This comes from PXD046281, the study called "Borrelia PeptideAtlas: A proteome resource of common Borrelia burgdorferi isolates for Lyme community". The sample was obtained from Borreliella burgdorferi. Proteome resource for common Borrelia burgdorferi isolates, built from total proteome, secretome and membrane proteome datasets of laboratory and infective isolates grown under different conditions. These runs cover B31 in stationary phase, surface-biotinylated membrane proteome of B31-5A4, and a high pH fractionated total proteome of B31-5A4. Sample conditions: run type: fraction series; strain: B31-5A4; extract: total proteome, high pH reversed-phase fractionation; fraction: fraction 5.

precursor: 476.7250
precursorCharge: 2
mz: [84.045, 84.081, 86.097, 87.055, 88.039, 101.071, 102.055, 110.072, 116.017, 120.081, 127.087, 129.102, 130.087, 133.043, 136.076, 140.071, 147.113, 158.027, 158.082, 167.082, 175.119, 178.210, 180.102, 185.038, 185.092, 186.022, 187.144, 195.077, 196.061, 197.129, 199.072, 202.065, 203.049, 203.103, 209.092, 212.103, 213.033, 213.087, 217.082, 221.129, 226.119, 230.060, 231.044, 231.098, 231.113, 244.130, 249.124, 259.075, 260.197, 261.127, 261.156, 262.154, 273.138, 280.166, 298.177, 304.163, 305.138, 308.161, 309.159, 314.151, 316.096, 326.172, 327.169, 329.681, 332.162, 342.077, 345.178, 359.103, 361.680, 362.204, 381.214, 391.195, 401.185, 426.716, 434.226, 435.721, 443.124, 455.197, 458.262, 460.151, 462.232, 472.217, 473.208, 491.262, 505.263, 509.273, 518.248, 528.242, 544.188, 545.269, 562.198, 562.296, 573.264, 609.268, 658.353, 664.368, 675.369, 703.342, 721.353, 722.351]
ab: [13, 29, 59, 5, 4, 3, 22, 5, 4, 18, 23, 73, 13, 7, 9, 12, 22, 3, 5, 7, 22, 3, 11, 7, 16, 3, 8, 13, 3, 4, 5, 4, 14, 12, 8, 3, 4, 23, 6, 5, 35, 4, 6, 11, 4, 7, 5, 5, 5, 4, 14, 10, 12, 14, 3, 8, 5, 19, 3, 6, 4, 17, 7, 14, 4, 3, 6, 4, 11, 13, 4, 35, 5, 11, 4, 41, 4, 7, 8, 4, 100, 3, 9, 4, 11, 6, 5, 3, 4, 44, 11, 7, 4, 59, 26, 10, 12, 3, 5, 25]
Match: ETLM(+15.99)ASER
Match confidence: 99%
Formula: C37H65N11O16S
Theoretical neutral mass: 951.4331 Da
Mass error: +2.4 ppm
Matched intensity: 43%
Bonds covered: 6 of 7
Observed mass: 951.435 Da
Residues the ladder does not order: E1-T2
Marked peaks:
- y1, 175.119
- y2, 304.163
- y3, 391.195
- y4, 462.232
- y5, 609.268
- y5(2+), 305.138
- y6, 722.351
- y6(2+), 361.680
- b2, 231.098
- y5-CH4SO, 545.269
- y5-CH4SO(2+), 273.138
- y6-CH4SO, 658.353
- y6-CH4SO(2+), 329.681
- b2-H2O, 213.087
- b3-H2O, 326.172
- b4-H2O, 473.208
- a1, 102.055
- a2, 203.103
- int LM(+15.99)A, 332.162
- E-H2O immonium, 84.045
- L/I immonium, 86.097